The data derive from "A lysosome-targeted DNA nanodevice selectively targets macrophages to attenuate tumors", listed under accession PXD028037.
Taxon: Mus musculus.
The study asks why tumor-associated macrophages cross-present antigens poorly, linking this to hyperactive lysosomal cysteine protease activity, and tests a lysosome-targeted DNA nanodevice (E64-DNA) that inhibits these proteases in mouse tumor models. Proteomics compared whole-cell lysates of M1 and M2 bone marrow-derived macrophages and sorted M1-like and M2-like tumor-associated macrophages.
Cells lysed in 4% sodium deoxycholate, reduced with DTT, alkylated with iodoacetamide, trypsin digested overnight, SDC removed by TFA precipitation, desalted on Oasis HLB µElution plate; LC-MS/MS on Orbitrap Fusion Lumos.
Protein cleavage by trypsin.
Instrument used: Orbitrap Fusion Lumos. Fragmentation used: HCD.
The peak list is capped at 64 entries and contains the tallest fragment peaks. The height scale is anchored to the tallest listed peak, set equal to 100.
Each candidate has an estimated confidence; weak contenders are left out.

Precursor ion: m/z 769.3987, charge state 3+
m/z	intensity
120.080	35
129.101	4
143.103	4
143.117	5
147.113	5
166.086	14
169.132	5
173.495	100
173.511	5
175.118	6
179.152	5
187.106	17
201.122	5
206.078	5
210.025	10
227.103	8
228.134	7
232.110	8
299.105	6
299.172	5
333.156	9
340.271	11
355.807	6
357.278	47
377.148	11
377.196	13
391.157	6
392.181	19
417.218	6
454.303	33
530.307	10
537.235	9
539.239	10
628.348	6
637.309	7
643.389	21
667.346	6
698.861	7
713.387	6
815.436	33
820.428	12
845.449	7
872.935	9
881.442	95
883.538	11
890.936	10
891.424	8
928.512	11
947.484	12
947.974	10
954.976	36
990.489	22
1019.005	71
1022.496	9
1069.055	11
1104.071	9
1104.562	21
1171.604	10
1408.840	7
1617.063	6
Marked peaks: y_1 +R (175.12) | y_3 +QN (417.22) | y_4 +L (530.31) | y_5 +L (643.39) | y_7 +GD (815.44) | y_8 +I (928.51) | y_10 +NE (1171.60) | y_15 2+ (881.44) | y_16 2+ +F (954.98) | y_17 2+ +A (990.49) | y_18 2+ +G (1019.01) | y_20 2+ +GI (1104.07) | b_10 (1022.50) | y_15-NH3 2+ (872.94) | a_2 (129.10) | internal-IN (228.13) | internal-GIGA (299.17) | F immonium (120.08)
What it could be:
#1 VGIGAFPTEQINEIGDLLQNR with a sodium ion in place of a proton (+21.982 Da) (unlocalised) - probable
Taxon: Mus musculus | Neutral mass: 2305.174 Da